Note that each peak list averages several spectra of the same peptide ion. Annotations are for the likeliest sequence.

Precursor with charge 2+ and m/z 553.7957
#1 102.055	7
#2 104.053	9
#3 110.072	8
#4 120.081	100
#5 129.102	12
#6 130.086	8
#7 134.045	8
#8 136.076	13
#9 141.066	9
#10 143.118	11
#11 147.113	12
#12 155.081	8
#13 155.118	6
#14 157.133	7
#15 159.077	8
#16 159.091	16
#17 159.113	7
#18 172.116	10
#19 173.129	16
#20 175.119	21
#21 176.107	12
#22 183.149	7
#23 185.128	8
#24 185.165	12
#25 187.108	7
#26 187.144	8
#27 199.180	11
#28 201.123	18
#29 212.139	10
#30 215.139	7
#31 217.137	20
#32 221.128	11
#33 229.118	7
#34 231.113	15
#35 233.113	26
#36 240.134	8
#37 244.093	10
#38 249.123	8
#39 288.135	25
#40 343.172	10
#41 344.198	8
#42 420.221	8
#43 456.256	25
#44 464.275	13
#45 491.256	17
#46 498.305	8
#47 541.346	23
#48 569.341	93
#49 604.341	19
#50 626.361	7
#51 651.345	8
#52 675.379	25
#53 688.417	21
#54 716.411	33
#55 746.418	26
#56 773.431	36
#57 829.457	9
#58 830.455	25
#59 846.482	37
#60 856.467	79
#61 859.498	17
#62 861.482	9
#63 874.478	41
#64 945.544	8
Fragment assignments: 102.055 = imm. E; 120.081 = imm. F; 134.045 = y1; 141.066 = internal GT-H2O; 159.077 = internal GT; 173.129 = internal TV-CO; 201.123 = internal TV; 233.113 = y2; 343.172 = b3; 456.256 = b4; 541.346 = a5; 569.341 = b5; 688.417 = a6; 716.411 = b6; 773.431 = b7; 846.482 = a8; 856.467 = b8-H2O; 874.478 = b8
Peptide candidates:
  RGELLFGTVD - very strong
Modified residues: none; Elemental formula: C49H79N13O16; Share of listed intensity explained: 52%; From protein: Glycerol kinase (glpK, P0A6F3); Species: Escherichia coli; Order not fixed by the main ion series: R1-E3

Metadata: This one is from Escherichia coli. The method of fragmentation was HCD.